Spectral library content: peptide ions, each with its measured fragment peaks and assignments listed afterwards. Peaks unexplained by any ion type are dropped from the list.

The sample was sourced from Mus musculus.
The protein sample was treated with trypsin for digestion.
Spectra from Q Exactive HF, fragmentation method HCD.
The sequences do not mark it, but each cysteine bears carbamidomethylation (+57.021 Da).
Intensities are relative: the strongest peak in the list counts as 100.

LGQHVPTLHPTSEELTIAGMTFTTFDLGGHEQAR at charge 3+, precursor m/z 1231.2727
175.119 12 y1
237.133 9 internal HV
374.213 11 y3
408.236 16 a4
436.228 42 b4
507.302 46 a5
535.297 100 b5
697.337 12 y6
754.355 32 y7
763.879 18 b14²⁺
820.419 15 b15²⁺
846.479 11 b8
861.939 44 b16-H2O²⁺
867.439 52 y8
870.944 23 b16²⁺
918.480 14 b17-H2O²⁺
963.009 13 b18²⁺
982.467 26 y9
983.535 37 b9
991.513 17 b19²⁺
1129.531 27 y10
1331.629 38 y12
1478.704 27 y13
1579.258 13 y29²⁺
1579.745 53 y14
1767.814 39 y16
1838.847 28 y17
Estimated probability: 0.99